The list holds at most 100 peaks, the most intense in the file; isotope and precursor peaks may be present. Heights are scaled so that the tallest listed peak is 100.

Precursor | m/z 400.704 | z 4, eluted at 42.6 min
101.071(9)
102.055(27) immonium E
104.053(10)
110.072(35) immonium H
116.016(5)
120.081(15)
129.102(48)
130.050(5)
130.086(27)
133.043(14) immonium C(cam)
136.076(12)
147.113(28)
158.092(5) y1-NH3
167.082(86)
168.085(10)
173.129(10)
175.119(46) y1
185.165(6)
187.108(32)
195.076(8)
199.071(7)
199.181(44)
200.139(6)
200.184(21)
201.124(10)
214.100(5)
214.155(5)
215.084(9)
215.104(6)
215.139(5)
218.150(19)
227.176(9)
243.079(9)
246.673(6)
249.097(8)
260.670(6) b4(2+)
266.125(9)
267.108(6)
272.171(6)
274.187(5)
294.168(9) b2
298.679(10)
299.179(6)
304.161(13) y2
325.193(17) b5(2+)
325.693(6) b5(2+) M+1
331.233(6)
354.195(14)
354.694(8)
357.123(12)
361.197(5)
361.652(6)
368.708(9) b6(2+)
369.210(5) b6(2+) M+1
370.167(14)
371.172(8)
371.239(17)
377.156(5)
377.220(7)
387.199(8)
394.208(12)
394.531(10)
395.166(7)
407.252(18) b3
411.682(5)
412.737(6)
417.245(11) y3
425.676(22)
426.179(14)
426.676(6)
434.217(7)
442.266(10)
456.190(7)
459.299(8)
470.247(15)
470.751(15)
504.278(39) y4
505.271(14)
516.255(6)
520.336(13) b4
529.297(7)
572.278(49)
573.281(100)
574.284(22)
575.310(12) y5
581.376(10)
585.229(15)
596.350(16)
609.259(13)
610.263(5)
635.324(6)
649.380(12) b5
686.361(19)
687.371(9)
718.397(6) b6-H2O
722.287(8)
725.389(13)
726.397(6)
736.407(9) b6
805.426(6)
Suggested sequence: RHIIESC[+57.0215]EASLER
P(correct): 0.99
PTMs: carbamidomethylation on C7
Chemical formula: C65H110N22O23S
Calculated mass: 1598.7835 Da
Explained intensity: 22%
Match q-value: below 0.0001
Precursor neutral mass: 1598.787 Da
Residues whose order the peaks leave open: R1-H2, C7-E8

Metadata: Sample from Dreissena rostriformis bugensis. The digestion used trypsin. MS/MS acquired on Q Exactive HF-X.